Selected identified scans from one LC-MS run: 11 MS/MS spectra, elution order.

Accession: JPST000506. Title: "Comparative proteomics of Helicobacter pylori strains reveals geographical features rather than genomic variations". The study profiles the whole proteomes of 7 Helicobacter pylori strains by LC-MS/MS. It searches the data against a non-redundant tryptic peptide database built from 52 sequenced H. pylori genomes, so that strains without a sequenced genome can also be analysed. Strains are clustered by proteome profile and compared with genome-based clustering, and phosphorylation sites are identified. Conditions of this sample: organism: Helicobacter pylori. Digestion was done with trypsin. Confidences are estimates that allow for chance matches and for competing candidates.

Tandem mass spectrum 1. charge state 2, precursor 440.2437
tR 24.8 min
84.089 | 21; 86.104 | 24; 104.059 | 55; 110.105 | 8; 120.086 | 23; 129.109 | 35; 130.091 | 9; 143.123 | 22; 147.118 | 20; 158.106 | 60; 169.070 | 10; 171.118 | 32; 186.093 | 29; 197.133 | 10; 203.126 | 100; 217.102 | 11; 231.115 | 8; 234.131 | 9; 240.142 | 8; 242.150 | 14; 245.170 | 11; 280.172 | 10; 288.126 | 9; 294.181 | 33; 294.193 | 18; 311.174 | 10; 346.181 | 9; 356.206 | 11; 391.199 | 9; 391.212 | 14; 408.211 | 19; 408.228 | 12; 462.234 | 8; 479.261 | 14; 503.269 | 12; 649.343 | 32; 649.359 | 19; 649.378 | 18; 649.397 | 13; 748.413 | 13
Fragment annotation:
147.118,y1 +K
294.181,y2 +F
408.228,y3 +N
479.261,y4 +A
240.142,y4(2+)
649.359,y6 +GL
748.413,y7 +V
231.115,b2 +MV
288.126,b3 +G
130.091,y1-NH3
391.199,y3-NH3
462.234,y4-NH3
203.126,a2
242.150,internal-GLA
Putative IDs:
#1 MVGLANFK	99%

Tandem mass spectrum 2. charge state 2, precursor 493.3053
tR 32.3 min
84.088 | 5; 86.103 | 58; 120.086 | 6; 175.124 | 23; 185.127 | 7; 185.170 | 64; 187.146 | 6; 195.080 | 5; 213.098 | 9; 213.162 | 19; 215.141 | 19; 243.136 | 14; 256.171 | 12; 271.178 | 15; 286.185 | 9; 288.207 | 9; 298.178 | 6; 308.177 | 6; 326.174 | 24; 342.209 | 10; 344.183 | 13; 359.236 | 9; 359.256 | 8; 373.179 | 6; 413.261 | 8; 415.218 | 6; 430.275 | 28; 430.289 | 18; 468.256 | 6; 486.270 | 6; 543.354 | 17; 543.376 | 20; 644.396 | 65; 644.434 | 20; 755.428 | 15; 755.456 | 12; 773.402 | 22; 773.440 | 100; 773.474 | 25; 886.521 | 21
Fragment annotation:
175.124,y1 +R
288.207,y2 +L
359.236,y3 +A
430.275,y4 +A
543.354,y5 +I
644.396,y6 +T
773.440,y7 +E
886.521,y8 +L
213.162,b2 +VL
342.209,b3 +E
271.178,y2-NH3
413.261,y4-NH3
755.428,y7-H2O
185.170,a2
185.127,internal-IA
187.146,internal-TI-CO
215.141,internal-TI
243.136,internal-LE
326.174,internal-LET-H2O
344.183,internal-LET
415.218,internal-ETIA
Putative IDs:
#1 VLETIAALR	99%

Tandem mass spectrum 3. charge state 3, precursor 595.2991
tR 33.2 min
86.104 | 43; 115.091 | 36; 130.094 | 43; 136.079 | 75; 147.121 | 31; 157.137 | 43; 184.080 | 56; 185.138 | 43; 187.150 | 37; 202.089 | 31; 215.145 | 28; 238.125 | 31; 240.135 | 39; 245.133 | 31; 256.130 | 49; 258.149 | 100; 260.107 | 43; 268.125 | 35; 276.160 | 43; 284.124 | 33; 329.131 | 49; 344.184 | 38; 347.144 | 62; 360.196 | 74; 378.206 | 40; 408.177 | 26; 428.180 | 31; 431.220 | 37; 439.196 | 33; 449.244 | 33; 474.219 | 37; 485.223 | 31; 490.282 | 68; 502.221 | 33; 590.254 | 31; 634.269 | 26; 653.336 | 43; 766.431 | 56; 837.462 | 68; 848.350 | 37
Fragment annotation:
276.160,y2 +EK
490.282,y4 +TI
653.336,y5 +Y
766.431,y6 +I
837.462,y7 +A
260.107,b2 +VC[Carbamidomethyl]
347.144,b3 +S
590.254,b6 +VSG
848.350,b9 +SGN
258.149,y2-H2O
329.131,b3-H2O
344.184,internal-TIE
Putative IDs:
#1 VC[Carbamidomethyl]SVSGSGNVAIYTIEK	99%

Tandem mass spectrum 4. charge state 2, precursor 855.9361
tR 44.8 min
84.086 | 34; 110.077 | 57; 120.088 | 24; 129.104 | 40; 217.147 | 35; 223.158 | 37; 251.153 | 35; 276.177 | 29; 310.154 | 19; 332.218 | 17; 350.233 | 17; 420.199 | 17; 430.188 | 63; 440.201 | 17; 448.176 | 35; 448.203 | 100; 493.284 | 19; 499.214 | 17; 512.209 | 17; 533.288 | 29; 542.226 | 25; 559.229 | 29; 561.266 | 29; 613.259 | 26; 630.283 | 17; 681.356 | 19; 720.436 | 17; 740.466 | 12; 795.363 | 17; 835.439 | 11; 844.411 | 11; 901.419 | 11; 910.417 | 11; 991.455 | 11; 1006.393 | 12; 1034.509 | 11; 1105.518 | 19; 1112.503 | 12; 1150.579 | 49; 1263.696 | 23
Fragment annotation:
720.436,y6
835.439,y7 +D
1150.579,y10 +VTD
1263.696,y11 +L
448.203,b3 +FYH
561.266,b4 +L
991.455,b8
1105.518,b9 +N
129.104,y1-H2O
1034.509,y9-NH3
430.188,b3-H2O
420.199,a3
533.288,a4
Putative IDs:
#1 FYHLVTDDNLAFKK	90%

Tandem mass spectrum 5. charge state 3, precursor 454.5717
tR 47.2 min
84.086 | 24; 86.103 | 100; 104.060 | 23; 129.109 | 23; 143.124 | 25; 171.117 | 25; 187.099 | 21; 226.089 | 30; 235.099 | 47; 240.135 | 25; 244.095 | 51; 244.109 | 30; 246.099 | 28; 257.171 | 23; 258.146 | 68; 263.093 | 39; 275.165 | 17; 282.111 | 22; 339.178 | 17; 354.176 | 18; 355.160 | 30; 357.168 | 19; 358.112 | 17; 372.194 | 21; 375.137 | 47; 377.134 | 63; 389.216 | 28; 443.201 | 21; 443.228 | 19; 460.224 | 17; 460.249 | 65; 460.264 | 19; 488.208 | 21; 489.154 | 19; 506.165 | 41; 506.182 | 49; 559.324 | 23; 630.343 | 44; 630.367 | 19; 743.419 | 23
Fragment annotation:
275.165,y2 +QK
389.216,y3 +N
460.249,y4 +A
559.324,y5 +V
630.367,y6 +A
743.419,y7 +I
263.093,b2 +MM
377.134,b3 +N
506.182,b4 +E
258.146,y2-NH3
372.194,y3-NH3
443.228,y4-NH3
489.154,b4-NH3
235.099,a2
375.137,internal-MNE
Putative IDs:
#1 MMNEIIAVANQK	99%

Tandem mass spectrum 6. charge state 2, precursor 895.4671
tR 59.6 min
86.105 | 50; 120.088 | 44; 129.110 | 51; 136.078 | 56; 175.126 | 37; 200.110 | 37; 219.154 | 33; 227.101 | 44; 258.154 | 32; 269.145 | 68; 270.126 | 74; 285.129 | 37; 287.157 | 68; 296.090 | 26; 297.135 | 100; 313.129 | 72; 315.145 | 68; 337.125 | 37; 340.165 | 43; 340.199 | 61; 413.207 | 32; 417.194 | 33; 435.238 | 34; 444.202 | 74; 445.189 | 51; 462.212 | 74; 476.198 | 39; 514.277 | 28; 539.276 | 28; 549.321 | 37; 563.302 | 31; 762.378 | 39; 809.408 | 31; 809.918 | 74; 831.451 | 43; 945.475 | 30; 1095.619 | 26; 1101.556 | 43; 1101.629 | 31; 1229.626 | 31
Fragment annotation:
563.302,y5
762.378,y7 +AQ
1101.556,y10 +PEI
1229.626,y11 +K
831.451,y14(2+) +WFV
315.145,b2 +QW
462.212,b3 +F
258.154,y2-H2O
297.135,b2-H2O
444.202,b3-H2O
445.189,b3-NH3
287.157,a2
417.194,internal-SSIE
539.276,internal-PEIAQ
Putative IDs:
#1 QWFVKPEIAQSSIEK	99%

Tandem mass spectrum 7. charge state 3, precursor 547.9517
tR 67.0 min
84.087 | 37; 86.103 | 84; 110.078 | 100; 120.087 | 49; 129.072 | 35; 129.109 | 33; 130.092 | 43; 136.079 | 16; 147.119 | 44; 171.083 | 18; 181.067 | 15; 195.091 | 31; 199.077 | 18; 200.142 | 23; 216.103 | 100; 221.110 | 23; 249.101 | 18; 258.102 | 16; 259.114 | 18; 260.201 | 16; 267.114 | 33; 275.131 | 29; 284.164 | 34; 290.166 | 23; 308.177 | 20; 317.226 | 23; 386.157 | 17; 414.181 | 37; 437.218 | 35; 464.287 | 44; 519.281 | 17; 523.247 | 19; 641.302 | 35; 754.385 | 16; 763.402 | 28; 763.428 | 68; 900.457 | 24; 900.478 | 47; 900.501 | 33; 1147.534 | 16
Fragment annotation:
147.119,y1 +K
260.201,y2 +I
317.226,y3 +G
464.287,y4 +F
763.428,y7 +GIE
900.501,y8 +H
519.281,y9(2+) +H
216.103,b2 +TN
130.092,y1-NH3
199.077,b2-NH3
308.177,internal-HGI
414.181,internal-FEH
437.218,internal-HGIE
Putative IDs:
#1 TNIFEHHGIEFGIK	99%

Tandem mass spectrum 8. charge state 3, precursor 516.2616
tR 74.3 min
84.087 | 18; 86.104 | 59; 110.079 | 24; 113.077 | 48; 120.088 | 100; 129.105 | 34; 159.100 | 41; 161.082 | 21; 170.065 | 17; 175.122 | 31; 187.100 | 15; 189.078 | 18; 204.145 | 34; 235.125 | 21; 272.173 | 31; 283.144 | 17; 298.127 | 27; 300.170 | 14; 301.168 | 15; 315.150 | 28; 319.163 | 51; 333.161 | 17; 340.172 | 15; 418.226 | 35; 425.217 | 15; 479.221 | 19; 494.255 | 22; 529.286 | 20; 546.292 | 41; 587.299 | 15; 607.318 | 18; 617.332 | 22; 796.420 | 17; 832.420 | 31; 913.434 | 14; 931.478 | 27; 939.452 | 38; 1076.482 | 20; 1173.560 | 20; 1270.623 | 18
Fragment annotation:
319.163,y3 +DGK
418.226,y4 +V
546.292,y5 +Q
617.332,y6 +A
832.420,y9 +GGT
931.478,y10 +V
129.105,y1-H2O
300.170,y6-H2O(2+)
913.434,b9-NH3
Putative IDs:
#1 GMIWQVGGTAQVDGK	90%

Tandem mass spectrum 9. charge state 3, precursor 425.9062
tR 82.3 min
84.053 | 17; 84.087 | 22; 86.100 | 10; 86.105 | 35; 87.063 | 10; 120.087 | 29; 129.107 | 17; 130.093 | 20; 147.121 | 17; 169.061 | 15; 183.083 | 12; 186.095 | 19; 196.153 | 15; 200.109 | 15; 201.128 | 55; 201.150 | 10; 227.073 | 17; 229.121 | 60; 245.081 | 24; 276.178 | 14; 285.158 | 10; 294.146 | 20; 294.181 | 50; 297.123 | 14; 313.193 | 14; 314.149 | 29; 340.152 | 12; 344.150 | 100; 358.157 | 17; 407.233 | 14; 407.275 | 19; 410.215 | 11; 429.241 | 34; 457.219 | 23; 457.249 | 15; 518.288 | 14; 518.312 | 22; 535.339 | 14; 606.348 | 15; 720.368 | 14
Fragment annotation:
294.181,y2 +FK
407.275,y3 +I
535.339,y4 +Q
606.348,y5 +A
229.121,b2 +VE
344.150,b3 +D
457.219,b4 +L
129.107,y1-H2O
130.093,y1-NH3
276.178,y2-H2O
518.288,y4-NH3
201.128,a2
429.241,a4
285.158,internal-VNA
313.193,internal-AQI
314.149,internal-NAQ
86.100,Imm-L/I
Putative IDs:
#1 VEDLVNAQIFK	99%

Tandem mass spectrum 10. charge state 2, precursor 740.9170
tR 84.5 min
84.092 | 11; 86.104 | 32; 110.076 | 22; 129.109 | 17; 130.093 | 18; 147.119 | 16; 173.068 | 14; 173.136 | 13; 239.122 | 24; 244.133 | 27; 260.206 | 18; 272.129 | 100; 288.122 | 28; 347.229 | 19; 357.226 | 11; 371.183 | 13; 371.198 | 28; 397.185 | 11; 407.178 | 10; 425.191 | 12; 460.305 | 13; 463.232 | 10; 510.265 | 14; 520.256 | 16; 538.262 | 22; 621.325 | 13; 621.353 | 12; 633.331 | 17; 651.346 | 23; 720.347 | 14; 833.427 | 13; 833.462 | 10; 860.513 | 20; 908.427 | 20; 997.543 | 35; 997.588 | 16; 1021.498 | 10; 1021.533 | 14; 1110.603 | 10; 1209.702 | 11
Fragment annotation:
260.206,y2 +LK
347.229,y3 +S
460.305,y4 +L
860.513,y8
997.588,y9 +H
1209.702,y11 +VI
272.129,b3 +DGV
371.198,b4 +V
621.325,b6 +IH
908.427,b9 +TGE
1021.533,b10 +I
244.133,a3
288.122,internal-TGE
Putative IDs:
#1 DGVVIHTGEILSLK	99%

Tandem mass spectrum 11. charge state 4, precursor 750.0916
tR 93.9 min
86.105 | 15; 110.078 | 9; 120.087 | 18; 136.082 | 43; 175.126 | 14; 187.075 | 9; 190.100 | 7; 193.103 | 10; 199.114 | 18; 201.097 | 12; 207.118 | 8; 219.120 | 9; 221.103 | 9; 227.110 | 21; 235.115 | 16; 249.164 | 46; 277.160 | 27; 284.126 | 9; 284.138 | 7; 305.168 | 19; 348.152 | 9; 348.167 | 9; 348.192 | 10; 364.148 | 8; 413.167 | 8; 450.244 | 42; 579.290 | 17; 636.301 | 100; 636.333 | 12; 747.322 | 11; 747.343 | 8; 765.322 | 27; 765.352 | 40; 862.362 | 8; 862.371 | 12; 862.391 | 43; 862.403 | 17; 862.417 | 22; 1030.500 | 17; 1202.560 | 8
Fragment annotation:
450.244,y4
579.290,y5 +E
636.301,y6 +G
765.352,y7 +E
862.403,y8 +P
1030.500,y10 +PA
1202.560,y12 +TA
277.160,b2 +IY
348.192,b3 +A
305.168,y2-NH3
747.343,y7-H2O
249.164,a2
187.075,internal-GE
284.126,internal-PEG
348.152,internal-AEF
364.148,internal-YAE
413.167,internal-PEGE
Putative IDs:
#1 IYAEFAGYGESGDANHITAPAPEGEGAFR	90%